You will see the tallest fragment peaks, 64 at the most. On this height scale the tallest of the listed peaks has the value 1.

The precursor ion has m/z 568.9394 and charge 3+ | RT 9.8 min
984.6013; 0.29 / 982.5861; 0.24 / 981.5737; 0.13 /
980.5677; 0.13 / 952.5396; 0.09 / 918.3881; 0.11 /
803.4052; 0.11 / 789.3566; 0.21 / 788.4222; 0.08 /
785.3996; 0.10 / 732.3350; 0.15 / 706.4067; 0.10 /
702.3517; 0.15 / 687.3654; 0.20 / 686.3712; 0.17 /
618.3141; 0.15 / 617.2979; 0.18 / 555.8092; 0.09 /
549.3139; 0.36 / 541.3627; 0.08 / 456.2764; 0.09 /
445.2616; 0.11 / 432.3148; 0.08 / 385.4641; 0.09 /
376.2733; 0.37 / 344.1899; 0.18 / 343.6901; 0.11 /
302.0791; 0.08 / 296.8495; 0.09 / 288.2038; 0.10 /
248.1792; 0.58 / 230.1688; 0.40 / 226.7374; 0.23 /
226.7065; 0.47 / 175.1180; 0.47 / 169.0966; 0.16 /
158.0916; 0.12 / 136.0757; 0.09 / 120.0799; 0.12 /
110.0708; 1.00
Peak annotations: {"imm H": 110.07, "imm F": 120.08, "y1-NH3": 158.09, "y1": 175.12, "cleaved tag": 230.17, "y2": 288.20, "y5++": 343.69, "b3": 445.26, "y4": 549.31, "y5": 686.37, "b6": 732.34, "b7": 789.36, "b8": 918.39}
Candidate: (tmt)-GSAGDDGETHFNLR, very strong, 99%
Chemical formula: C68[13C]4H110N21[15N]O26 | Bonds covered: 8 of 13 | Neutral mass: 1703.796 Da | Residues whose order the peaks leave open: G1-A3, G4-D6, F11-N12

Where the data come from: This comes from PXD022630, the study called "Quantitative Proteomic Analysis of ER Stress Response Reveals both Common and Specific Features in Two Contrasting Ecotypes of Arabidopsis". The sample was obtained from Arabidopsis thaliana. Recorded for this sample: material: whole seedlings. Proteolysis was carried out with trypsin. The instrument in this experiment was Q Exactive; ions were fragmented by HCD.